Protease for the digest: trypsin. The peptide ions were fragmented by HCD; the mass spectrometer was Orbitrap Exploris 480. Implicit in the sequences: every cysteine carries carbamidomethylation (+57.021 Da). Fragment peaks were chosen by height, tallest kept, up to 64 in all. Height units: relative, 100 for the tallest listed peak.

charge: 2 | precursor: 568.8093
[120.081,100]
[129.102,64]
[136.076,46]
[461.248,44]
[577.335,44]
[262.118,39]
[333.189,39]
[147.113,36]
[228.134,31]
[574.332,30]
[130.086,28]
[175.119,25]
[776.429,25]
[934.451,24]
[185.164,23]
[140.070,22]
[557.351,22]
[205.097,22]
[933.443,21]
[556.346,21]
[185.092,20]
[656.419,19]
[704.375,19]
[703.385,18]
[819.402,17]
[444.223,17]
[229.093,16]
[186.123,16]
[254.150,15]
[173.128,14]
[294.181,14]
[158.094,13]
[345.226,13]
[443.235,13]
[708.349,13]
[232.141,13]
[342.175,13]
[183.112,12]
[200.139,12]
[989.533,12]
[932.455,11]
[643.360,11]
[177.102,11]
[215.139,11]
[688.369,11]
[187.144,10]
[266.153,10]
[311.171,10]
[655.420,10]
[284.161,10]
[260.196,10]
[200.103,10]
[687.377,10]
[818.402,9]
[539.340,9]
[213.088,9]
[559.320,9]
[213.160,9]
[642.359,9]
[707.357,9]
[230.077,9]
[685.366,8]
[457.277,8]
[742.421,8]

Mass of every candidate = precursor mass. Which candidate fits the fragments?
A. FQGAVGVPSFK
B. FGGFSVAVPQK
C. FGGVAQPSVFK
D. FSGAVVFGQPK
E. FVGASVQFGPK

Answer: C, FGGVAQPSVFK. Matches (b and y ions) = 4 for A, 4 for B, 7 for C, 2 for D and 2 for E.

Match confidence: 0.99
Assignments: {"imm. F": 120.081, "y1-H2O": 129.102, "y1-NH3": 130.086, "y1": 147.113, "a2": 177.102, "b2": 205.097, "GVA internal": 228.134, "b3": 262.118, "PSV internal": 284.161, "y2": 294.181, "y5-H2O": 559.320, "y5": 577.335, "y6-H2O": 687.377, "y6-NH3": 688.369, "y7": 776.429, "y10": 989.533}